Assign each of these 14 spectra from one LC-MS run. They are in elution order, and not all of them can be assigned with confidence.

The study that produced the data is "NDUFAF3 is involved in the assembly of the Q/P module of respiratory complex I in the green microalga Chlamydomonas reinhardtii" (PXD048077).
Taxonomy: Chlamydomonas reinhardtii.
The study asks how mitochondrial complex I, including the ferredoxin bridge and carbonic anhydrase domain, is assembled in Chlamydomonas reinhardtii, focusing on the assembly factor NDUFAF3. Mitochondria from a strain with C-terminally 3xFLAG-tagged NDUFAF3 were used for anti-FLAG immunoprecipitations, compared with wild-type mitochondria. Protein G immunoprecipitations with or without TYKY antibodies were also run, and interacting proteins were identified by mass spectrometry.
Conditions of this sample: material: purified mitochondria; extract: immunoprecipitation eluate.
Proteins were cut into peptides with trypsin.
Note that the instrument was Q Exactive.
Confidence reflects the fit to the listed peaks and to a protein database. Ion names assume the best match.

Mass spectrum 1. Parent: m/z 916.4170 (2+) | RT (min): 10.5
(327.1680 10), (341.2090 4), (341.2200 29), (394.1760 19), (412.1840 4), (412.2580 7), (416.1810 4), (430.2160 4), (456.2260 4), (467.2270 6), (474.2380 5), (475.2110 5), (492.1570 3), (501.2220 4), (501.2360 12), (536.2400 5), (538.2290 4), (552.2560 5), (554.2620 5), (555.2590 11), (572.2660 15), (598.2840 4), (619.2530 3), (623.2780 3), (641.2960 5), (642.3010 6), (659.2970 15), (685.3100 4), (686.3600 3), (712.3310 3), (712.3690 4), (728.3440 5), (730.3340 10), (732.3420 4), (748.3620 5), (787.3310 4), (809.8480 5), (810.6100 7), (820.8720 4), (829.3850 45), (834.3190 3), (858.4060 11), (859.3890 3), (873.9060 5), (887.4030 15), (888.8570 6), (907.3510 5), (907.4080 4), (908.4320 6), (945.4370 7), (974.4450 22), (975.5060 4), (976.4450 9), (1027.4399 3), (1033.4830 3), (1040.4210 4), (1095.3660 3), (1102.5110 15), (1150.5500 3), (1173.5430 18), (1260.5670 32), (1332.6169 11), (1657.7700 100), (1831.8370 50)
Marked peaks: 341.2200 = y3; 412.2580 = y4; 887.4030 = y9; 974.4450 = y10; 1102.5110 = y11; 1173.5430 = y12; 1260.5670 = y13; 1657.7700 = y18; 829.3850 = y18 2+; 501.2360 = b6; 572.2660 = b7; 659.2970 = b8; 730.3340 = b9; 858.4060 = b10; 945.4370 = b11; 728.3440 = y16-H2O 2+; 820.8720 = y18-NH3 2+; 412.1840 = b5-H2O; 554.2620 = b7-H2O; 641.2960 = b8-H2O; 712.3310 = b9-H2O; 907.4080 = precursor-H2O 2+; 1831.8370 = precursor; 327.1680 = PSAA internal
First choice: SSPSAAASAQSSDDSAAPPK [strong, 90%]

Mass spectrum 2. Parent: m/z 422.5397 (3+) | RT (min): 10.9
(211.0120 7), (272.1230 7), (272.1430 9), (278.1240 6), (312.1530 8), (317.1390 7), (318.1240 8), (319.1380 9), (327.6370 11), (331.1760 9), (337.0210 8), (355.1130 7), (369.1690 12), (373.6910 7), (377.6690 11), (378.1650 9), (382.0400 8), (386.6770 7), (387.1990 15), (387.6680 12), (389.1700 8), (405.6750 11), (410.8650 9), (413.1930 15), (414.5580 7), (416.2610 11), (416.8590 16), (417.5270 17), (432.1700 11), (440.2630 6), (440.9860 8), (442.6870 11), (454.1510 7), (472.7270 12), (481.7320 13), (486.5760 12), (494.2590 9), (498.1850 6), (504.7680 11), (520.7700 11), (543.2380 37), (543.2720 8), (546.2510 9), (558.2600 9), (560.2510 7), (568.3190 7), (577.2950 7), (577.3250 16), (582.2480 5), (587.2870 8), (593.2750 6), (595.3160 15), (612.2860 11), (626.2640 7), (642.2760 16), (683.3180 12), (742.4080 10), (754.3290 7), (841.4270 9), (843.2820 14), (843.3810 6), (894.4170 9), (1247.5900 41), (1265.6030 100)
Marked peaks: 494.2590 = y4; 595.3160 = y5; 317.1390 = b2; 432.1700 = b3; 560.2510 = b4; 386.6770 = b6 2+; 843.3810 = b7; 577.2950 = y5-H2O; 543.2380 = b4-NH3; 272.1230 = b4-NH3 2+; 327.6370 = b5-NH3 2+; 754.3290 = b6-H2O; 377.6690 = b6-H2O 2+; 378.1650 = b6-NH3 2+; 413.1930 = b7-H2O 2+; 416.8590 = precursor-NH3 3+; 1265.6030 = precursor
First choice: C[Carbamidomethyl]RDKQ[Ammonia-loss]TAFEK [very weak, 35%]; else none of these [moderate, 65%]

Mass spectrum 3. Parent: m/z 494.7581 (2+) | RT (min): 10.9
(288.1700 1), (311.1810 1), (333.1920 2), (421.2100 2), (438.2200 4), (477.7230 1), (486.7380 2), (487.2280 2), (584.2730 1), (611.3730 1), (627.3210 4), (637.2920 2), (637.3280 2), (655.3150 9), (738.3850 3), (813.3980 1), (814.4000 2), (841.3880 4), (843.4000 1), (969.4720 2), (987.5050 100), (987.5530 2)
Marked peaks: 333.1920 = y2; 311.1810 = b3; 584.2730 = b6; 655.3150 = b7; 841.3880 = b8; 813.3980 = y8-H2O; 637.2920 = b7-H2O; 627.3210 = a7; 814.4000 = y8-H2O isotope
First choice: RPGESGAWK via the M+1 peak [moderate, 80%]; else none of these [very weak, 20%]

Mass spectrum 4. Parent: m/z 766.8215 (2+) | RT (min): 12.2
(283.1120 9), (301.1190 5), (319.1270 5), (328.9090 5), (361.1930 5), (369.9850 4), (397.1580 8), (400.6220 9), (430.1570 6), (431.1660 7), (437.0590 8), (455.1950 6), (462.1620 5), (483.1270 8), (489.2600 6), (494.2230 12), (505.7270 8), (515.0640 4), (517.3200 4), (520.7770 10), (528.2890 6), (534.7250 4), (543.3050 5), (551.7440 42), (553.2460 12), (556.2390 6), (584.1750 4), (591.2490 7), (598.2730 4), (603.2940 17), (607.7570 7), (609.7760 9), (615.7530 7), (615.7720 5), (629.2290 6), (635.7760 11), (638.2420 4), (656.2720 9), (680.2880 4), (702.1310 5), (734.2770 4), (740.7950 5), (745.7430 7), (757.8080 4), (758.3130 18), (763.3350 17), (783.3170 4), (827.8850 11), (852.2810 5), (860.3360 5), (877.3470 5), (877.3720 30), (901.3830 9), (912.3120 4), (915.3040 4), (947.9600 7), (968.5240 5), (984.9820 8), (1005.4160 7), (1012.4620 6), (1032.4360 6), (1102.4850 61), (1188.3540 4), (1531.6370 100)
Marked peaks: 361.1930 = y2; 489.2600 = y3; 603.2940 = y5; 763.3350 = y6; 877.3720 = y7; 1005.4160 = y8; 1102.4850 = y9; 551.7440 = y9 2+; 301.1190 = b3; 430.1570 = b4; 860.3360 = y7-NH3; 607.7570 = y10-NH3 2+; 638.2420 = b6-NH3; 912.3120 = b8-NH3; 757.8080 = precursor-NH3 2+; 1531.6370 = precursor; 758.3130 = precursor-NH3 2+ isotope
First choice: ENGQ[Deamidated]PQNC[Carbamidomethyl]GGQWR via the M+1 peak [strong, 85%]; else none of these [very weak, 15%]

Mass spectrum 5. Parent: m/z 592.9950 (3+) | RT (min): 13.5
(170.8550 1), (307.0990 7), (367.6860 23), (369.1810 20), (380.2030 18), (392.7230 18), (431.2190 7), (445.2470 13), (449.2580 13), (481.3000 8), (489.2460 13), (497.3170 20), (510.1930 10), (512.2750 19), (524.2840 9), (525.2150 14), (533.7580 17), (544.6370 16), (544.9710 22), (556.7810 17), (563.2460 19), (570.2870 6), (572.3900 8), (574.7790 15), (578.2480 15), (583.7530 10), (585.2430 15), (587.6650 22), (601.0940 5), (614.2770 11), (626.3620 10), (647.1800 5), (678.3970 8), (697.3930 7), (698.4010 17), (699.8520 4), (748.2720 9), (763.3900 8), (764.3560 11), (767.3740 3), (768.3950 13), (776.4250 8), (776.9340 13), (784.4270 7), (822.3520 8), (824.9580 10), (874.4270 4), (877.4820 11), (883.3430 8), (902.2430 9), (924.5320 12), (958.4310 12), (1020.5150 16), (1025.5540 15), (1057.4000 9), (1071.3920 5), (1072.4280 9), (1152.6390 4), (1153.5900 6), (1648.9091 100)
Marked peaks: 497.3170 = y4; 626.3620 = y5; 697.3930 = y6; 784.4270 = y7; 392.7230 = y7 2+; 449.2580 = y8 2+; 1152.6390 = y11; 776.4250 = y15 2+; 1648.9091 = y16; 824.9580 = y16 2+
First choice: GAPAEAKPSALSAEPPRK [strong, 90%]

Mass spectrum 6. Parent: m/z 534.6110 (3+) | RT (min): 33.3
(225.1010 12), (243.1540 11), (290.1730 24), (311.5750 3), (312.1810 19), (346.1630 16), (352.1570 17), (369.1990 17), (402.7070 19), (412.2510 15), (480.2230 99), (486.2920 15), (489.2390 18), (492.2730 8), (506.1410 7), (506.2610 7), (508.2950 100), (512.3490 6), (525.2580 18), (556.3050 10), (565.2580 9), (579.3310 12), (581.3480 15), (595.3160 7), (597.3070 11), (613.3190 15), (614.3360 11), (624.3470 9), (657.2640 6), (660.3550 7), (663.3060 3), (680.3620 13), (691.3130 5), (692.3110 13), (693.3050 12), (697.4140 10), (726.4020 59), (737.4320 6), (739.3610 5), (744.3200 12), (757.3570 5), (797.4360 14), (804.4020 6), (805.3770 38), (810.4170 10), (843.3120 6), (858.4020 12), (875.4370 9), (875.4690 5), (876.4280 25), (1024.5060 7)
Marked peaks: 312.1810 = y2; 508.2950 = y4; 579.3310 = y5; 290.1730 = y5 2+; 726.4020 = y6; 797.4360 = y7; 352.1570 = b3; 480.2230 = b4; 691.3130 = b6; 346.1630 = b6 2+; 804.4020 = b7; 402.7070 = b7 2+; 875.4370 = b8; 858.4020 = b8-NH3; 225.1010 = a2; 692.3110 = b6 isotope
First choice: DHVQPNLAFAPVHR via the M+1 peak [moderate, 75%]; else DHVQPN[Deamidated]LAFAPVHR [very weak, 10%]; else none of these [very weak, 15%]

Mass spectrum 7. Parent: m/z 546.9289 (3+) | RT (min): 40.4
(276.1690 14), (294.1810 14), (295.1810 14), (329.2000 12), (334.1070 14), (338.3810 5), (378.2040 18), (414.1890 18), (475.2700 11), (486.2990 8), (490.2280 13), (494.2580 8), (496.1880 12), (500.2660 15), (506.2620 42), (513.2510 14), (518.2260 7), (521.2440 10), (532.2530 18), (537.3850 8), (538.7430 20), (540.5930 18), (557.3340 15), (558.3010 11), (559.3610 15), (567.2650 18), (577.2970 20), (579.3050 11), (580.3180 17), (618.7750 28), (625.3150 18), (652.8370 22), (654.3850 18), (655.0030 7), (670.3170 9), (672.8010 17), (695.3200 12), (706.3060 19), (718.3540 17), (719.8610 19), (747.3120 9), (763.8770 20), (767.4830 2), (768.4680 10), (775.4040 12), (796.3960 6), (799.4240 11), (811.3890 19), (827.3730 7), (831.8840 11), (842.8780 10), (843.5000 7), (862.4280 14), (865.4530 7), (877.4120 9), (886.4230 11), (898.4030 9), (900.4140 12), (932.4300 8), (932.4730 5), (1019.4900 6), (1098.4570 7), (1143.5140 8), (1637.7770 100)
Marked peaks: 294.1810 = y2; 506.2620 = y4; 577.2970 = y5; 811.3890 = y7; 532.2530 = y9 2+; 652.8370 = y11 2+; 718.3540 = y12 2+; 334.1070 = b3; 827.3730 = b7; 414.1890 = b7 2+; 672.8010 = b12 2+; 276.1690 = y2-H2O; 695.3200 = b6-NH3; 540.5930 = precursor-H2O 3+
First choice: N[Deamidated]SMLKHDFSAPDFK via the M+1 peak [strong, 90%]

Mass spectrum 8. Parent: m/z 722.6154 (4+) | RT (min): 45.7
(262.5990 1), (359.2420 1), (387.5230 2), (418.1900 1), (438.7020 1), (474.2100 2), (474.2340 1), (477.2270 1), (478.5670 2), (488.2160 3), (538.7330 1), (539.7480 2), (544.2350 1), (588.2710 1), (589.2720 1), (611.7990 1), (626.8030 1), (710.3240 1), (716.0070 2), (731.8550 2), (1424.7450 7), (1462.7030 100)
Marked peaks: none made
First choice: no peptide assigned

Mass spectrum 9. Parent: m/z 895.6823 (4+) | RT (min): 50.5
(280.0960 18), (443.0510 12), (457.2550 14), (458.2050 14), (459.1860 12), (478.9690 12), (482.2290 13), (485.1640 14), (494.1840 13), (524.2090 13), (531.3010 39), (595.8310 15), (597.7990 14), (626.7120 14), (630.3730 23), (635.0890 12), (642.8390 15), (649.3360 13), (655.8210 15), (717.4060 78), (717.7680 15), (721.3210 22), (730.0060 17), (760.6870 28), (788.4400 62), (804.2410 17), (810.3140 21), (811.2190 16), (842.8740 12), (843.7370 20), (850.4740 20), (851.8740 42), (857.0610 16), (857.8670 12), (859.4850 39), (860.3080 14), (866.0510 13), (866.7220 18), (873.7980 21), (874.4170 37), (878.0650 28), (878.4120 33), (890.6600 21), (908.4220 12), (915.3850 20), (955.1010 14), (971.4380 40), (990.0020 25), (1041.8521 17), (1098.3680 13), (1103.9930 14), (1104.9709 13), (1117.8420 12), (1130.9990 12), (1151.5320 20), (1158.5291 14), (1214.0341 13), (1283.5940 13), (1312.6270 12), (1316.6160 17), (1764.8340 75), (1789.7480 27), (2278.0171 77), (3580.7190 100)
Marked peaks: 531.3010 = y4; 630.3730 = y5; 717.4060 = y6; 788.4400 = y7; 859.4850 = y8; 908.4220 = y18 2+; 458.2050 = b5; 915.3850 = b10; 655.8210 = b14 2+; 1764.8340 = b19; 1103.9930 = b23 2+; 2278.0171 = b24; 457.2550 = y3-NH3; 642.8390 = y13-H2O 2+; 874.4170 = b19-NH3 2+; 1130.9990 = b24-NH3 2+; 1316.6160 = b28-H2O 2+
First choice: SQGANPSGSEPGKLPAASQPDDDAPSTSAAASVGWLR [strong, 90%]

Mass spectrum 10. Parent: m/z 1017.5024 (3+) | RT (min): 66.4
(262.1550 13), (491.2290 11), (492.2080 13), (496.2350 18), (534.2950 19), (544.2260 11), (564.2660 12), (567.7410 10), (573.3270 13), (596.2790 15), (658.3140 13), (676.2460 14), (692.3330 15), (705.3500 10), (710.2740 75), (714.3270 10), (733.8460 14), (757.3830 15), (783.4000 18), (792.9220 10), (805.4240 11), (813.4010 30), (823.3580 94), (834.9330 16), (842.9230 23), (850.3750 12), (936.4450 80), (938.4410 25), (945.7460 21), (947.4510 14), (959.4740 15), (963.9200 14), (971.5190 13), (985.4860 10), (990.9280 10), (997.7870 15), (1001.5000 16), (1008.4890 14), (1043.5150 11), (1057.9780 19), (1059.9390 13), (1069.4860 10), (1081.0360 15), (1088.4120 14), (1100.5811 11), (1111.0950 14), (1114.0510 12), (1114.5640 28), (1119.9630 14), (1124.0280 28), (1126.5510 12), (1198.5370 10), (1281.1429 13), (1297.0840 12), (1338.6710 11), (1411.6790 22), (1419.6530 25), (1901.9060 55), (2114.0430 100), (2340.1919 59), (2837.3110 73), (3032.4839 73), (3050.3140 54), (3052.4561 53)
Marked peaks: 262.1550 = y2; 492.2080 = y4; 710.2740 = y6; 823.3580 = y7; 936.4450 = y8; 733.8460 = y13 2+; 1124.0280 = y20 2+; 1419.6530 = y25 2+; 1901.9060 = b17; 1008.4890 = b18 2+; 1114.5640 = b20 2+; 1001.5000 = b9-H2O
First choice: VLYDAEISQIHQ[Deamidated]SVTDTNVILSMDN[Deamidated]SR [very weak, 35%]; else VLYDAEISQIHQSVTDTN[Deamidated]VILSMDN[Deamidated]SR [very weak, 30%]; else VLYDAEISQ[Deamidated]IHQSVTDTNVILSMDN[Deamidated]SR [very weak, 15%]; else none of these [very weak, 20%]

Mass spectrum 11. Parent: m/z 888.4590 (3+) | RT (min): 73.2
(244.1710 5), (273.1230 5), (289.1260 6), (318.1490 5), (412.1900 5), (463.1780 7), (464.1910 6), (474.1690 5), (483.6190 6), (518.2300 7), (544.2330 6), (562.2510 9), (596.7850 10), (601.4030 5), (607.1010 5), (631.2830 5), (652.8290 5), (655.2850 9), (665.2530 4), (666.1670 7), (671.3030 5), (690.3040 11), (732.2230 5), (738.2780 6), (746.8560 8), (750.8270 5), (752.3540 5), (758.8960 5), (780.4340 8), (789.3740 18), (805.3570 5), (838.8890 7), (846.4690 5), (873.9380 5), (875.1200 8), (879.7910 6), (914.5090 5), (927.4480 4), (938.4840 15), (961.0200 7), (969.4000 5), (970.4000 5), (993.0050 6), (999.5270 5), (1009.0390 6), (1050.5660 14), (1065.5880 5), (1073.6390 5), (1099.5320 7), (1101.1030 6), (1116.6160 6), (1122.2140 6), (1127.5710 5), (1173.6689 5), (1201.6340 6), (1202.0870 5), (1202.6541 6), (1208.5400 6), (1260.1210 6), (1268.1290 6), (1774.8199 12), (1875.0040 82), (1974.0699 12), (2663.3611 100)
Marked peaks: 601.4030 = y5; 1173.6689 = y11; 780.4340 = y15 2+; 1875.0040 = y18; 1974.0699 = y19; 1101.1030 = y21 2+; 463.1780 = b4; 562.2510 = b5; 690.3040 = b6; 789.3740 = b7; 544.2330 = b5-H2O; 2663.3611 = precursor
First choice: DAFEVQVPSMGESITEGTIANVLKK [strong, 90%]

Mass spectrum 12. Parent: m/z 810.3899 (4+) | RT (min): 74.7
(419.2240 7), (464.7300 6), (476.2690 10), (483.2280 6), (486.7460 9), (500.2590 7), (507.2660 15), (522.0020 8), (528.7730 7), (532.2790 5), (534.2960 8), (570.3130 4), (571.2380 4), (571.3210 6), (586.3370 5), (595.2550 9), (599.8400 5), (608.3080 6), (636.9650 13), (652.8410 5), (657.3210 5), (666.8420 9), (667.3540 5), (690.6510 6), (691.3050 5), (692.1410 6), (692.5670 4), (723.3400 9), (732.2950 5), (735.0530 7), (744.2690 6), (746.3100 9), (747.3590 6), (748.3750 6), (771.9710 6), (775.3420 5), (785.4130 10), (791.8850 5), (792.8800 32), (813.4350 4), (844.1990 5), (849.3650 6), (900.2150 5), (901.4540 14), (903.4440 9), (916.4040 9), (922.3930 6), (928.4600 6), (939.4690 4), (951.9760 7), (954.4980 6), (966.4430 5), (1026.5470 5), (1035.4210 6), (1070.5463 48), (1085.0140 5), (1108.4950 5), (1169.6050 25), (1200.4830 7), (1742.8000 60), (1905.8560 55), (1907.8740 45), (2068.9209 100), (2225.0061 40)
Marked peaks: 419.2240 = y5; 667.3540 = y7; 1169.6050 = y11; 785.4130 = b7; 500.2590 = b9 2+; 528.7730 = b10 2+
First choice: ISRVEAEDVGVYYC[Carbamidomethyl]AN[Deamidated]LQELPYTFGGGTK via the M+1 peak [very weak, 30%]; else ISRVEAEDVGVYYC[Carbamidomethyl]ANLQ[Deamidated]ELPYTFGGGTK via the M+1 peak [very weak, 5%]; else ISRVEAEDVGVYYC[Carbamidomethyl]AN[Deamidated]LQ[Deamidated]ELPYTFGGGTK [very weak, 5%]; else none of these [weak, 60%]

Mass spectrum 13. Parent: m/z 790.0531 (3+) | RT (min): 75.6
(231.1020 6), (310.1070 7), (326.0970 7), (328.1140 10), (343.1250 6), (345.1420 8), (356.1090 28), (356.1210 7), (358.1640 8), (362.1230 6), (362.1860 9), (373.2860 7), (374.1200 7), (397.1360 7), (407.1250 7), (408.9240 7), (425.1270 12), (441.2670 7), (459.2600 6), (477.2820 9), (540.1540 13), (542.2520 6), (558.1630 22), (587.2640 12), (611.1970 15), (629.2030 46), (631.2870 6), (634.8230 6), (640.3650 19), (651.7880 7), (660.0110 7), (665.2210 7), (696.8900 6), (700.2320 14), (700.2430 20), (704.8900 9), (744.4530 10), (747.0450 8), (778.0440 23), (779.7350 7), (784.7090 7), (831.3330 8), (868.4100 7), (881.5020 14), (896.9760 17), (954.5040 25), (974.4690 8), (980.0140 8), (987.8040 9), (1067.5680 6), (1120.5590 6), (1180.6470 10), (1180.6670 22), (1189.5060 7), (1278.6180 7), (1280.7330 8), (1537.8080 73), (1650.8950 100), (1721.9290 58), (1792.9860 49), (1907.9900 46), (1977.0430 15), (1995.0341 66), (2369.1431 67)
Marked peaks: 373.2860 = y3; 744.4530 = y6; 881.5020 = y7; 441.2670 = y7 2+; 1067.5680 = y9; 1180.6670 = y10; 640.3650 = y11 2+; 704.8900 = y12 2+; 1537.8080 = y13; 1650.8950 = y14; 1721.9290 = y15; 1792.9860 = y16; 896.9760 = y16 2+; 1907.9900 = y17; 954.5040 = y17 2+; 1995.0341 = y18; 374.1200 = b3; 831.3330 = b8; 1977.0430 = y18-H2O; 356.1090 = b3-H2O; 558.1630 = b5-H2O; 629.2030 = b6-H2O; 700.2430 = b7-H2O; 345.1420 = SDAA internal; 358.1640 = EEV internal
First choice: EN[Deamidated]ESDAAIEEVLDAHLEELIK [strong, 95%]

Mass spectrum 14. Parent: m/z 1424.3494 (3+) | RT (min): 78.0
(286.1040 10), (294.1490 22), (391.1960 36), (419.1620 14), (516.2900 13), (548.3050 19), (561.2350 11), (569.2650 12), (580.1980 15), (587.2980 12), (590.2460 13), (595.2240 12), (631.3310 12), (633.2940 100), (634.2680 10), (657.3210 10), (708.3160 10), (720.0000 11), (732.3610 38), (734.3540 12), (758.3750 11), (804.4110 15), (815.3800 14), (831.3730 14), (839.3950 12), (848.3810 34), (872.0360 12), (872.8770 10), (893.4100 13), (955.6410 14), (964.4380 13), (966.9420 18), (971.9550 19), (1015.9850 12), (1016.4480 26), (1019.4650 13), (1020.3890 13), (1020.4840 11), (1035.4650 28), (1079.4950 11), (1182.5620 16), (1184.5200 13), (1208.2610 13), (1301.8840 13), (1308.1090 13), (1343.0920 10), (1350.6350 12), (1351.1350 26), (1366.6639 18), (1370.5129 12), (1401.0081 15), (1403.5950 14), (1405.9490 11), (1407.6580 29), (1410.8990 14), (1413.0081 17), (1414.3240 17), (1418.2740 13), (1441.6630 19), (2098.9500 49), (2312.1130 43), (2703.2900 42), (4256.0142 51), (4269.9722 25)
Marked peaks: 734.3540 = y6; 1407.6580 = y13; 1019.4650 = y19 2+; 595.2240 = b6; 708.3160 = b7; 1350.6350 = b13; 732.3610 = b14 2+
First choice: ADLEAALAAQRSELEAAQEELTEALESGKAAM[Oxidation]AQSQDTQR plus an aluminium ion in place of three protons (+23.958 Da), site not determined [weak, 40%]; else none of these [weak, 60%]